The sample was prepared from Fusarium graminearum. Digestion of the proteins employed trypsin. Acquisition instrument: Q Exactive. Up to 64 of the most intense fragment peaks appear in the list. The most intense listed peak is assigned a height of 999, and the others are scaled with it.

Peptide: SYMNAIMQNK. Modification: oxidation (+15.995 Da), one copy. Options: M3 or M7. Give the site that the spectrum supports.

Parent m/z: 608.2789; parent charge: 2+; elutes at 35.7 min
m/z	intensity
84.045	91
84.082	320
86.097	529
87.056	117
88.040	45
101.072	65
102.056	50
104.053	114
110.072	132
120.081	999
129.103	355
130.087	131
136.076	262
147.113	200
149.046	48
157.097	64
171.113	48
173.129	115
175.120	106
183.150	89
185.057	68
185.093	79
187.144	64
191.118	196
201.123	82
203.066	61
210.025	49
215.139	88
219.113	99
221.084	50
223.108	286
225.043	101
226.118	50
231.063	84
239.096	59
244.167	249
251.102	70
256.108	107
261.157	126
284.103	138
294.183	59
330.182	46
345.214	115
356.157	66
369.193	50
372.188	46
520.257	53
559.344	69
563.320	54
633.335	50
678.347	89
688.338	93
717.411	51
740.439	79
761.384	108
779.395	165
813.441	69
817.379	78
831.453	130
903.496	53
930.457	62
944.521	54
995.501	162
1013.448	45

The answer is M3, corresponding to SYM(+15.99)NAIMQNK. The signal assigned to y4 at 520.257 and y5 at 633.335 is compatible with M3 and not with M7.

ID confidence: very high
Explained peaks: {"147.11": "y1", "261.16": "y2", "520.26": "y4", "633.34": "y5", "251.10": "b2", "129.10": "y1-H2O", "130.09": "y1-NH3", "372.19": "y3-NH3", "223.11": "a2", "84.05": "Q-NH3 immonium", "84.08": "K-NH3 immonium", "86.10": "L/I immonium", "87.06": "N immonium", "101.07": "Q immonium", "104.05": "M immonium", "136.08": "Y immonium"}